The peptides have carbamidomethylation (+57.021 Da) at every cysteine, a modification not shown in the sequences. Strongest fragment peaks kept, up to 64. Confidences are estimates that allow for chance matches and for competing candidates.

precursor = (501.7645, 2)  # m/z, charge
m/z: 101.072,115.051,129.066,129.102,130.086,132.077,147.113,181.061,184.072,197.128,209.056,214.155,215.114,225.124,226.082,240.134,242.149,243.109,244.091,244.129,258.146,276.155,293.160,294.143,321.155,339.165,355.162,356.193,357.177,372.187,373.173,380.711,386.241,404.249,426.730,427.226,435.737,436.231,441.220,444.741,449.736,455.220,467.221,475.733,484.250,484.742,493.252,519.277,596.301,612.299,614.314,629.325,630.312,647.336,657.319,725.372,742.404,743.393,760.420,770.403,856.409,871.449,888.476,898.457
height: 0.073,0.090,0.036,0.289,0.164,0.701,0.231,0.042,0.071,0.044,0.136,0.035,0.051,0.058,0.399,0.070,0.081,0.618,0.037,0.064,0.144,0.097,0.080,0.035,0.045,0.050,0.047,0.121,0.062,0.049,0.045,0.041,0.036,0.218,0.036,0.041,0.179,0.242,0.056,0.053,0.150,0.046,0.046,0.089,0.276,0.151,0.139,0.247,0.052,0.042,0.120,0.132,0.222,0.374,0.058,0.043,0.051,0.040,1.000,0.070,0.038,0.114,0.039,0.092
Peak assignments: 147.11 y1 | 276.16 y2 | 404.25 y3 | 519.28 y4 | 647.34 y5 | 760.42 y6 | 380.71 y6^2 | 888.48 y7 | 444.74 y7^2 | 243.11 b2 | 356.19 b3 | 484.25 b4 | 856.41 b7 | 129.10 y1-H2O | 130.09 y1-NH3 | 258.15 y2-H2O | 386.24 y3-H2O | 629.33 y5-H2O | 630.31 y5-NH3 | 742.40 y6-H2O | 743.39 y6-NH3 | 871.45 y7-NH3 | 435.74 y7-H2O^2 | 436.23 y7-NH3^2 | 226.08 b2-NH3 | 339.17 b3-NH3 | 467.22 b4-NH3 | 215.11 a2 | 493.25 prec-NH3^2 | 214.16 int QL-CO | 242.15 int QL | 244.09 int QD | 244.13 int DK | 355.16 int DKE-H2O | 357.18 int LQD | 372.19 int QDK | 373.17 int DKE | 101.07 imm Q
Top candidate: NQLQDKEK - 0.99
Modified residues: none
Theoretical neutral mass: 1001.5142 Da
Error: +0.3 ppm
Explained intensity: 71%
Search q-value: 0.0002
Order taken from the database: none

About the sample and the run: The digest was prepared with trypsin. Data were collected with HCD fragmentation on Q Exactive.